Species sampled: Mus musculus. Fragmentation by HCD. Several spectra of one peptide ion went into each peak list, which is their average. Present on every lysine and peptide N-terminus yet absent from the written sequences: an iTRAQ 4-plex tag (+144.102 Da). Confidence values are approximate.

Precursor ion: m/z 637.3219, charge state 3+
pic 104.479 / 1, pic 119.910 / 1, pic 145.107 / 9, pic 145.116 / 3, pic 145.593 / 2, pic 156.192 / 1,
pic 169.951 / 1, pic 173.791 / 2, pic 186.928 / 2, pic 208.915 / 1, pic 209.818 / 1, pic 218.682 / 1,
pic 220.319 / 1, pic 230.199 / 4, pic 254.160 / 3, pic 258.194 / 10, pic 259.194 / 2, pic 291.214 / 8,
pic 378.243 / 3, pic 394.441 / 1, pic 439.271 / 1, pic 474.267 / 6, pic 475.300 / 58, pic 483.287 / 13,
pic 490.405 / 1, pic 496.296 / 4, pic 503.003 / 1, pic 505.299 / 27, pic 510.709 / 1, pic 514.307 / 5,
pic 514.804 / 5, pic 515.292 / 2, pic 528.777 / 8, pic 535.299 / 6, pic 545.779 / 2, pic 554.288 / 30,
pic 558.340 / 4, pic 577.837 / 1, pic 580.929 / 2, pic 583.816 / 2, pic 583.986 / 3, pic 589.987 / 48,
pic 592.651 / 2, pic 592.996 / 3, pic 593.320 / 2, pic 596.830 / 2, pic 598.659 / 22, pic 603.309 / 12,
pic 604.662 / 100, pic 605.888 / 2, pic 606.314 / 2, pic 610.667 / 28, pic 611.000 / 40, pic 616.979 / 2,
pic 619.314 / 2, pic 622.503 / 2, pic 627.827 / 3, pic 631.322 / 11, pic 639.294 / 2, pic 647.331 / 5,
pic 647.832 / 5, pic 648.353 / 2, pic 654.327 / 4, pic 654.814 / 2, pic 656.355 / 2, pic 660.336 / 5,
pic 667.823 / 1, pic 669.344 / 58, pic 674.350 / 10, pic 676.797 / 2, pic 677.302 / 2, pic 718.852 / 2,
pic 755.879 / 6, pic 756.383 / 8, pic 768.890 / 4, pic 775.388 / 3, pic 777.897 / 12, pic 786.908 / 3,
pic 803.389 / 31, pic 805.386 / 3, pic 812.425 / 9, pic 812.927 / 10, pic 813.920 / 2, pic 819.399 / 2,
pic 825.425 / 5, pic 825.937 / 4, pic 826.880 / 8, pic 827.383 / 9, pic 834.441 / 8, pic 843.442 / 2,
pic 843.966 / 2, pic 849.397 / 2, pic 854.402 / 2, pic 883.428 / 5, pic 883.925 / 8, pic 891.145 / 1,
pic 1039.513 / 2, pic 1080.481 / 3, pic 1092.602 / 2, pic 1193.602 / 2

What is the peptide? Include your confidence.
1) LSEEAEPRPTT[+79.9663]PSK: 98%

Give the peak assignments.
145.107 tag ion, 230.199 a1, 254.160 internal-PR, 258.194 b1, 259.194 b1 isotope, 291.214 y1, 378.243 y2, 474.267 b3, 475.300 y3, 505.299 y8-H3PO4^2, 528.777 b8^2, 545.779 y8-NH3^2, 554.288 y8^2, 558.340 y4-H3PO4, 603.309 b4, 604.662 p-H3PO4^3, 619.314 b10-NH3^2, 627.827 b10^2, 631.322 p-H2O^3, 639.294 y4-NH3, 654.327 y10^2, 669.344 b11-H3PO4^2, 674.350 b5, 718.852 y11^2, 775.388 a6, 777.897 y13-H3PO4^2, 803.389 b6, 826.880 y13^2, 827.383 y13^2 isotope, 854.402 y6, 1039.513 b8-NH3

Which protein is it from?
Serine/threonine-protein kinase 10 (Stk10, O55098), residues 940 to 953.